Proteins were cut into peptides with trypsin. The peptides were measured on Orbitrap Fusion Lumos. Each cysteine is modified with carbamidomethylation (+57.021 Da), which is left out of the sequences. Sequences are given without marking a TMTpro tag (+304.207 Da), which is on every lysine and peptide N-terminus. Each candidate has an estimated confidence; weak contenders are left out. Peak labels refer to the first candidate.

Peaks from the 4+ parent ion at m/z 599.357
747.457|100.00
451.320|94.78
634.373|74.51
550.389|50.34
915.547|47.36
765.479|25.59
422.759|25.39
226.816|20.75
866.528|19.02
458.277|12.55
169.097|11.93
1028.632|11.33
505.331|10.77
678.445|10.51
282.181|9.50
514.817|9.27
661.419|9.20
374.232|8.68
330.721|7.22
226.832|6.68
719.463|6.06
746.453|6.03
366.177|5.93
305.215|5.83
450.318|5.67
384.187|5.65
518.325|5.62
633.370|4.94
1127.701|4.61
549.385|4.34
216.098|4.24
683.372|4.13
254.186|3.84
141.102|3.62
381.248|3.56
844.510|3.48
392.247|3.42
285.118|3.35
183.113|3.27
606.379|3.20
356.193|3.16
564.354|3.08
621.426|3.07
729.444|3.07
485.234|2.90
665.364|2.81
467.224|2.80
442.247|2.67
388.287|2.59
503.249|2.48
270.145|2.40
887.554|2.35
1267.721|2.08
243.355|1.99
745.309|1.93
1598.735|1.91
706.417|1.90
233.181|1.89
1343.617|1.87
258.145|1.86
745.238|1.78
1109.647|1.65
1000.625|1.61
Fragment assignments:
| m/z | ion |
|---|---|
| 451.320 | y1 |
| 550.389 | y2 |
| 678.445 | y3 |
| 765.479 | y4 |
| 866.528 | y5 |
| 1109.647 | y8 |
| 1267.721 | y10 |
| 392.247 | b1 |
| 505.331 | b2 |
| 634.373 | b3 |
| 747.457 | b4 |
| 844.510 | b5 |
| 915.547 | b6 |
| 1028.632 | b7 |
| 1127.701 | b8 |
| 661.419 | y3-NH3 |
| 729.444 | b4-H2O |
| 606.379 | a3 |
| 719.463 | a4 |
| 887.554 | a6 |
| 141.102 | int(PA-CO) |
| 169.097 | int(PA) |
| 216.098 | int(SQ) |
| 258.145 | int(VGT) |
| 282.181 | int(LPA) |
| 381.248 | int(PAIV) |
| 305.215 | intact tag |
Top hit: SLELPAIVGTGSVTSQVK [very high, 99%]
Modifications: only the fixed ones
Formula: C94[13C]14H186N22[15N]4O33
Intensity explained: 74%
Cleavages seen: 14 of 17
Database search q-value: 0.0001
Observed mass: 2393.399 Da